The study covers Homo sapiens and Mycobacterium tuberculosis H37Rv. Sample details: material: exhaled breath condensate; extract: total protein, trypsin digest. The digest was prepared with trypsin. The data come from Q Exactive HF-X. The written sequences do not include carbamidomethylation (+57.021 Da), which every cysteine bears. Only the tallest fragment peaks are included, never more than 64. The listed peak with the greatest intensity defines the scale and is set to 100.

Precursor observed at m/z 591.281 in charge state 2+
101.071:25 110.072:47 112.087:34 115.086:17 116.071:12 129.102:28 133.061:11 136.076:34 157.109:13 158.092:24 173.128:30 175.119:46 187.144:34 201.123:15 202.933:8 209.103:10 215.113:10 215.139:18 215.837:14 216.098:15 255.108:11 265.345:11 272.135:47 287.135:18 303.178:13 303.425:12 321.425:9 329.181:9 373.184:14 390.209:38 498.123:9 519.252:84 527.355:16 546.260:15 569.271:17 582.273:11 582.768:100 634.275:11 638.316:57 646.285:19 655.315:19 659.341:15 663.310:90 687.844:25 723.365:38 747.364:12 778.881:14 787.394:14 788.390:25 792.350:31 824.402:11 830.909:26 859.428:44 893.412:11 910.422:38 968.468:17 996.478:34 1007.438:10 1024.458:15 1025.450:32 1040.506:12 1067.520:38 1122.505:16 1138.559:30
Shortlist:
1. RDYLDETGGR (firm)
Modifications: none
Calculated monoisotopic mass: 1180.5473 Da
Intensity explained: 46%
Bond coverage: 7 of 9
Protein match: Uncharacterized oxidoreductase Rv3410c (guaB3, P9WKI5)
Residues whose order the peaks leave open: T7-G9
Explained peaks:
101.071 25 unknown
110.072 47 unknown
112.087 34 imm. R-NH3
115.086 17 unknown
116.071 12 unknown
129.102 28 unknown
133.061 11 unknown
136.076 34 imm. Y
157.109 13 y1-H2O
158.092 24 y1-NH3
173.128 30 unknown
175.119 46 y1
187.144 34 unknown
201.123 15 unknown
202.933 8 unknown
209.103 10 unknown
215.113 10 y2-NH3
215.139 18 unknown
215.837 14 unknown
216.098 15 TGG internal
255.108 11 b2-NH3
265.345 11 unknown
272.135 47 b2
287.135 18 unknown
303.178 13 unknown
303.425 12 unknown
321.425 9 unknown
329.181 9 unknown
373.184 14 y4-NH3
390.209 38 y4
498.123 9 unknown
519.252 84 y5
527.355 16 unknown
546.260 15 unknown
569.271 17 unknown
582.273 11 prec-H2O^2
582.768 100 prec-NH3^2
634.275 11 y6
638.316 57 unknown
646.285 19 b5-NH3
655.315 19 unknown
659.341 15 unknown
663.310 90 b5
687.844 25 unknown
723.365 38 unknown
747.364 12 y7
778.881 14 unknown
787.394 14 unknown
788.390 25 unknown
792.350 31 b6
824.402 11 unknown
830.909 26 unknown
859.428 44 unknown
893.412 11 unknown
910.422 38 y8
968.468 17 unknown
996.478 34 unknown
1007.438 10 b9
1024.458 15 unknown
1025.450 32 y9
1040.506 12 unknown
1067.520 38 unknown
1122.505 16 unknown
1138.559 30 unknown
Looks chimeric with: ISQAVHAAHAEINEAGR, 3+, precursor 591.97. Ions: b2 201.123; y3 303.178; b3 329.181; y5 546.260; y7 788.390; y8 859.428; y9 996.478; y10 1067.520; y11 1138.559